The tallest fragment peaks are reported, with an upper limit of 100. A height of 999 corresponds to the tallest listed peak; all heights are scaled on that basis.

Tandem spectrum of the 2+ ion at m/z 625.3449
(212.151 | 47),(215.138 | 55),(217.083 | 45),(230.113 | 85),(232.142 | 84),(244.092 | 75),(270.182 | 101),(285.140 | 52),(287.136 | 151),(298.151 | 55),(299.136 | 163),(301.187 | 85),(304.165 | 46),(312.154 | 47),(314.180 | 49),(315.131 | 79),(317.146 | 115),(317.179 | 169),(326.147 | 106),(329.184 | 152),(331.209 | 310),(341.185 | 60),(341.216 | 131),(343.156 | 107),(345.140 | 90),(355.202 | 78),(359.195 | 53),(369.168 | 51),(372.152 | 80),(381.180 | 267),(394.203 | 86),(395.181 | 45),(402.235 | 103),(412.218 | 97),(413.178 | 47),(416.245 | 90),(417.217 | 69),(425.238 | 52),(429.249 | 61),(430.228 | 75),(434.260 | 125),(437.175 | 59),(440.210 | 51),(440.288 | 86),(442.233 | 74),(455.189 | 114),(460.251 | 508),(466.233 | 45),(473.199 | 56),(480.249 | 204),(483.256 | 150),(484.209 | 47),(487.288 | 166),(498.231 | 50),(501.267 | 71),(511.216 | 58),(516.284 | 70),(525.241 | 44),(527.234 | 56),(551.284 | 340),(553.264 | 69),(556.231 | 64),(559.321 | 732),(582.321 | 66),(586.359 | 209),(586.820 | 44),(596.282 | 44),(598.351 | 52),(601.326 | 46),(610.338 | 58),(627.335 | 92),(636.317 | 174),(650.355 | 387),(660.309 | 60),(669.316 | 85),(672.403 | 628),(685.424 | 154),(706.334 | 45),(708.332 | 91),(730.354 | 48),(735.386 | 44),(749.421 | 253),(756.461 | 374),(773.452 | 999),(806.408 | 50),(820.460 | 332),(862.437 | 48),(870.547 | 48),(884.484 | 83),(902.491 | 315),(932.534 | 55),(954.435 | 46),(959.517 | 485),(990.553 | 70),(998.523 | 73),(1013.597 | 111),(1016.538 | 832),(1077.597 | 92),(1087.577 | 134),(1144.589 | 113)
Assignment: TASGIAVVAVM[Oxidation]SK
Reliability: 99%
Close rivals: nothing close
Modified residues: oxidation on M11
Calculated monoisotopic mass: 1248.6748 Da
Error: +0.4 ppm
Intensity explained: 39%
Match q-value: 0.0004
Neutral mass: 1248.675 Da
Order taken from the database: T1-A2, S12-K13
Identified fragments: [(270.182, "internal AVV"), (299.136, "b4-18"), (317.146, "b4"), (317.179, "y3-64"), (329.184, "internal ASGI"), (341.216, "internal GIAV"), (381.180, "y3"), (402.235, "a5"), (412.218, "b5-18"), (417.217, "internal VAVM[Oxidation]"), (430.228, "b5"), (480.249, "y4"), (483.256, "b6-18"), (487.288, "y5-64"), (501.267, "b6"), (551.284, "y5"), (582.321, "b7-18"), (586.359, "y6-64"), (650.355, "y6"), (685.424, "y7-64"), (749.421, "y7"), (756.461, "y8-64"), (820.460, "y8"), (990.553, "y10"), (998.523, "b11-18"), (1013.597, "y11-64"), (1016.538, "b11"), (1077.597, "y11")]

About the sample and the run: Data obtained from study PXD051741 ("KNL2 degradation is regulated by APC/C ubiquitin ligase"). Organism of origin: Arabidopsis thaliana. Sample details: extract: IgG bead affinity purification, in-gel tryptic digest. Proteins were digested with trypsin. Run on maXis.